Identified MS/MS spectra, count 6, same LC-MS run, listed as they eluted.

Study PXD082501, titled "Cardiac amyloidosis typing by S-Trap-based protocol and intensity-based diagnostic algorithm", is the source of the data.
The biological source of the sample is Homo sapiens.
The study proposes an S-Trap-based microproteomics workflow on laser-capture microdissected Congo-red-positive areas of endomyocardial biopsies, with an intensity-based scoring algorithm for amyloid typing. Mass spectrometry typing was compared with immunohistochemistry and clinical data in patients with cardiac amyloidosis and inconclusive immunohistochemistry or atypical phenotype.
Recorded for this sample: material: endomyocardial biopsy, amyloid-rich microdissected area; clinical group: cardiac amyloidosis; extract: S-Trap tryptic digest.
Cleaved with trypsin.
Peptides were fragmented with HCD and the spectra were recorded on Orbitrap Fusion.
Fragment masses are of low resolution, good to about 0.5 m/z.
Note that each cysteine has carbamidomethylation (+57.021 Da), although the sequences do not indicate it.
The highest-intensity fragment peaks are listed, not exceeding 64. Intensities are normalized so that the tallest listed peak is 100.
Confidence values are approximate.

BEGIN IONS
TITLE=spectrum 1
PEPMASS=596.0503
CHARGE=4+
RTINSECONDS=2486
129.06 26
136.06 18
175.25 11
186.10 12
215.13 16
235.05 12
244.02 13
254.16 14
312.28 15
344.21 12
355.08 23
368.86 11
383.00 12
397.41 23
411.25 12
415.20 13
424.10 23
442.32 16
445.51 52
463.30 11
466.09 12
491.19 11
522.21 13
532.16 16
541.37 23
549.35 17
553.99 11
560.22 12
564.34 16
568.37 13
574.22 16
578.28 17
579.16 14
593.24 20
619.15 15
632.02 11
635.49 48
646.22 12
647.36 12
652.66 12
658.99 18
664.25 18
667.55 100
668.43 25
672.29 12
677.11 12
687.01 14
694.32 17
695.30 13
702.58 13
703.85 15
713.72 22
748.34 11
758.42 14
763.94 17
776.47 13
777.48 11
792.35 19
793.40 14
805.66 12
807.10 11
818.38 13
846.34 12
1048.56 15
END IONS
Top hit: [+42.0106]-TLPHSLGGAGDPRPPQAM[+15.9949]EVHR (0.99)
Precursor mass error: +0.6 ppm | Bond coverage: 7 of 21 | Order not shown by the fragments: T1-H4, L6-D11, P12-Q16, A17-E19
Assignments: 175.25: y(1); 312.28: y(2); 411.25: y(3); 445.51: y(11)(3+); 491.19: b(4); 564.34: b(12)-18(2+) or y(16)(3+); 578.28: b(5); 667.55: y(11)(2+); 748.34: b(7) or b(15)(2+); 758.42: y(6); 1048.56: b(11)

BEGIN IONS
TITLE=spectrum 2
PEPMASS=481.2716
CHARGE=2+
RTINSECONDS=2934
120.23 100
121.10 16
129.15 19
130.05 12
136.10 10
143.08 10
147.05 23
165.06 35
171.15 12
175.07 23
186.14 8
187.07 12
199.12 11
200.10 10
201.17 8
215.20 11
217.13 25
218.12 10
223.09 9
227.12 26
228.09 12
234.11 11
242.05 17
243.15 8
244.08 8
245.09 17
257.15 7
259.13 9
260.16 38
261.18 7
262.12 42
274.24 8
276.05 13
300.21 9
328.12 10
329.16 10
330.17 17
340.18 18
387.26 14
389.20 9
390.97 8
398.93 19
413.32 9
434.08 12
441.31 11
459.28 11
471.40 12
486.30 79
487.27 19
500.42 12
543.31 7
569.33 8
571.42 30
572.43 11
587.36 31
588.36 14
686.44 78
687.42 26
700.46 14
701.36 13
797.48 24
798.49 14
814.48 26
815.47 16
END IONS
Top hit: FNITPEIK (0.99)
Precursor mass error: +0.6 ppm | Bond coverage: 7 of 7 | Order not shown by the fragments: none
Assignments: 129.15: y(1)-18; 147.05: y(1); 234.11: a(2); 244.08: b(2)-18; 245.09: b(2)-17; 260.16: y(2); 262.12: b(2); 389.20: y(3); 459.28: b(4)-17; 486.30: y(4); 487.27: y(4) iso1; 569.33: y(5)-18; 587.36: y(5); 588.36: y(5) iso1; 700.46: y(6); 797.48: y(7)-17 or b(7)-18; 814.48: y(7)

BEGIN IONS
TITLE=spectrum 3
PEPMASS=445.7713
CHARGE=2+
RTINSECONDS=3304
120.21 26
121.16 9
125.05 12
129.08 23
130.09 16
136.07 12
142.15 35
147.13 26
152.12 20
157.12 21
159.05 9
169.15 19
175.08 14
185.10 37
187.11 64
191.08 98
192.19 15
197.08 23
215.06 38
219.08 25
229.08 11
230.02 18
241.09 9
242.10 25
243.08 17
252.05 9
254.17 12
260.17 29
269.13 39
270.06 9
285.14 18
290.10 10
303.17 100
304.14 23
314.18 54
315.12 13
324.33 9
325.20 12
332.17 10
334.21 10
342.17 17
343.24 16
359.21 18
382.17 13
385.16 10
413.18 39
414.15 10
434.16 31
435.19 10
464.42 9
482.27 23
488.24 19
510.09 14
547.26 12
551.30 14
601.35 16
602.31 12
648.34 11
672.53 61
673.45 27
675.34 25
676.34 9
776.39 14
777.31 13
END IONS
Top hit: AFALEVIK (0.95)
Precursor mass error: +0.8 ppm | Bond coverage: 6 of 7 | Order not shown by the fragments: A1-F2
Assignments: 129.08: y(1)-18; 147.13: y(1); 191.08: a(2); 219.08: b(2); 260.17: y(2); 290.10: b(3); 359.21: y(3); 385.16: b(4)-18; 488.24: y(4); 601.35: y(5); 672.53: y(6); 673.45: y(6) iso1

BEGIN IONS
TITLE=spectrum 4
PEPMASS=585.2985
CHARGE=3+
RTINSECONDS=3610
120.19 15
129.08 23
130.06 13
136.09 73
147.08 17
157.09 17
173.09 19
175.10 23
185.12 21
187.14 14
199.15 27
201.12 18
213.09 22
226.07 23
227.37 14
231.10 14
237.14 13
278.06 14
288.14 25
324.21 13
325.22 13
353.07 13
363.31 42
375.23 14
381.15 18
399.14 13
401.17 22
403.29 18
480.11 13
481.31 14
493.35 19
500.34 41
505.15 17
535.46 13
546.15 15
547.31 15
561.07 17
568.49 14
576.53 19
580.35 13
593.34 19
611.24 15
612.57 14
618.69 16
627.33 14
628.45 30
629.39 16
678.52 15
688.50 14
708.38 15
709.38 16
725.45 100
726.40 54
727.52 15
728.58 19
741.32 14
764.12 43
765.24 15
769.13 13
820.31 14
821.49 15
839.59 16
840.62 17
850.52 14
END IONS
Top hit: EETGFSTYNPQVIIR (0.98)
Precursor mass error: +3.1 ppm | Bond coverage: 7 of 14 | Order not shown by the fragments: E1-Y8
Assignments: 120.19: immonium F; 136.09: immonium Y; 157.09: y(1)-18; 175.10: y(1); 231.10: a(2); 288.14: y(2); 363.31: y(6)(2+); 399.14: b(4)-18; 401.17: y(3); 500.34: y(4); 628.45: y(5); 629.39: y(5) iso1; 708.38: y(6)-17; 725.45: y(6); 726.40: y(6) iso1; 839.59: y(7)

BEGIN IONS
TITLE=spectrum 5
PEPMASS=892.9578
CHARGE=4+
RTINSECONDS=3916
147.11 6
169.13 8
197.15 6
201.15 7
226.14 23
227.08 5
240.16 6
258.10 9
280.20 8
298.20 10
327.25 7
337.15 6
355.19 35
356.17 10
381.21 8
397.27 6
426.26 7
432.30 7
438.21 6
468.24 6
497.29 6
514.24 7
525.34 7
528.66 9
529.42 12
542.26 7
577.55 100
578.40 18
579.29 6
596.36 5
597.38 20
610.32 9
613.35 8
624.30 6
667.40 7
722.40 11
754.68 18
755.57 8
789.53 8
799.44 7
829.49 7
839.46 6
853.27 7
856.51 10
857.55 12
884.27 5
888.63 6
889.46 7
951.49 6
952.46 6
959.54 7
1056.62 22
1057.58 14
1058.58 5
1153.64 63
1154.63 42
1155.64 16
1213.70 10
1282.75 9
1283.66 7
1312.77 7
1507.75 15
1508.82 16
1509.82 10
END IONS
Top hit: VSAVNAAGEGPPGETQPVTVAEPQEPPAVELDVSVK (0.90)
Precursor mass error: +2.1 ppm | Bond coverage: 13 of 35 | Order not shown by the fragments: V1-A3, V4-A6, G8-E9, P11-E22, P23-Q24, A28-V29, E30-D32, V33-V35
Assignments: 147.11: y(1); 169.13: b(2)-18; 240.16: b(3)-18; 258.10: b(3); 432.30: y(4); 525.34: b(6)-17; 528.66: y(10)(2+); 542.26: b(6); 577.55: y(11)(2+); 596.36: b(7)-17; 613.35: b(7); 754.68: y(14)(2+); 789.53: y(7); 799.44: b(9); 839.46: b(10)-17; 856.51: b(10); 959.54: y(9); 1056.62: y(10); 1057.58: y(10) iso1; 1153.64: y(11); 1154.63: y(11) iso1; 1282.75: y(12); 1283.66: y(12) iso1; 1507.75: y(14); 1508.82: y(14) iso1

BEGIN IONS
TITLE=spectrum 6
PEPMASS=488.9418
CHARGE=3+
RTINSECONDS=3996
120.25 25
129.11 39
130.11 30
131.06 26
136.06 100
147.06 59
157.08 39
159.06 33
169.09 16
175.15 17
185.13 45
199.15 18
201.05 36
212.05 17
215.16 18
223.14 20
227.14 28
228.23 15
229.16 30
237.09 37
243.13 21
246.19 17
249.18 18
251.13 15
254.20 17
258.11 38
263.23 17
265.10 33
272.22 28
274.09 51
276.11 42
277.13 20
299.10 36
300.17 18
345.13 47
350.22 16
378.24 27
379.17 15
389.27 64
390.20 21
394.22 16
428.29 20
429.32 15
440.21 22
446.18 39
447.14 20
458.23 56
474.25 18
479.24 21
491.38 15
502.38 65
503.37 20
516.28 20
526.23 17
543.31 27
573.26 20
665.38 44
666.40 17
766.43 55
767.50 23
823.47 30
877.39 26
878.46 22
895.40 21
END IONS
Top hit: QGIFPVSYVEVVK (0.99)
Precursor mass error: +0.8 ppm | Bond coverage: 9 of 12 | Order not shown by the fragments: Q1-I3, S7-Y8
Assignments: 129.11: y(1)-18; 136.06: immonium Y; 147.06: y(1); 246.19: y(2); 299.10: b(3); 345.13: y(3); 446.18: b(4); 474.25: y(4); 526.23: b(5)-17; 543.31: b(5); 573.26: y(5); 823.47: y(7)